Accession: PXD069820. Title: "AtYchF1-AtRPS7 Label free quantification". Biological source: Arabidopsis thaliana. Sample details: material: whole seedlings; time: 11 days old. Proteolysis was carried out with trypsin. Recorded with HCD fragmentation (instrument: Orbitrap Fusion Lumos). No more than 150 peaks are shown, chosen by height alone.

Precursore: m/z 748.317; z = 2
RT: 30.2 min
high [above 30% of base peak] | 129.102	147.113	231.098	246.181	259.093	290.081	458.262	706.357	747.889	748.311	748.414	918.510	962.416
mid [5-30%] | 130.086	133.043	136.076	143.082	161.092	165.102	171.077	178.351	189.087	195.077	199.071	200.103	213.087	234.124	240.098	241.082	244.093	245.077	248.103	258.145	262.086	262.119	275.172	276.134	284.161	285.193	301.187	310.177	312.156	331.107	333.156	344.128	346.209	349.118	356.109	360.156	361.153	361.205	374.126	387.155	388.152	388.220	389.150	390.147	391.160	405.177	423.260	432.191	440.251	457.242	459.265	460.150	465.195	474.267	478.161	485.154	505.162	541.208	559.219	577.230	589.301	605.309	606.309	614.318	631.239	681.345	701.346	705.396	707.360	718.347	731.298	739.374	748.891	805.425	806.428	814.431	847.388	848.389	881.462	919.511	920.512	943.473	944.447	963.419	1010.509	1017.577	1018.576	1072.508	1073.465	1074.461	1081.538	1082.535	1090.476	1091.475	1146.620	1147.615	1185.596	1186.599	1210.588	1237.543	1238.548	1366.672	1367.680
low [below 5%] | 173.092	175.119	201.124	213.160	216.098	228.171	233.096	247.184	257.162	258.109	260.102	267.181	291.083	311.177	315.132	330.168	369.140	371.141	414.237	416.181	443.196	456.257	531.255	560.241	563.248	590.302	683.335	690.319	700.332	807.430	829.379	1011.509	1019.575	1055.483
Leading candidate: EEFQDEEMPDVK (prob. 99%)
PTMs: none; Share of listed intensity explained: 33%; Measured neutral mass: 1494.619 Da; Residues the ladder does not order: none
Peak identities:
- 458.262: y4
- 246.181: y2
- 962.416: y8
- 147.113: y1
- 259.093: b2
- 129.102: y1-H2O
- 231.098: a2
- 589.301: y5
- 241.082: b2-H2O
- 312.156: internal PDV
- 963.419: y8+i
- 130.086: y1-NH3
- 847.388: y7
- 718.347: y6
- 459.265: y4+i
- 1237.543: y10
- 388.152: b3-H2O
- 391.160: internal FQD
- 1090.476: y9
- 440.251: y4-H2O
- 344.128: internal MPD
- 361.205: y3
- 405.177: internal EFQ
- 505.162: internal DEEM
- 848.389: y7+i
- 631.239: b5-H2O
- 1091.475: y9+i
- 1238.548: y10+i
- 590.302: y5+i
- 829.379: y7-H2O
- 443.196: internal MPDV
- 247.184: y2+i
- 228.171: y2-H2O
- 700.332: y6-H2O
Further peaks fit a co-eluting peptide: KGVEAESIEELYK, 2+, precursor 747.89. Ions: b3 285.193, y2 310.177, b4 414.237, y3 423.260, b6 614.318, y5 681.345, b7 701.346, b8 814.431, y7 881.462, b9 943.473, y8 1010.509, y9 1081.538, b11 1185.596, y10 1210.588, y12 1366.672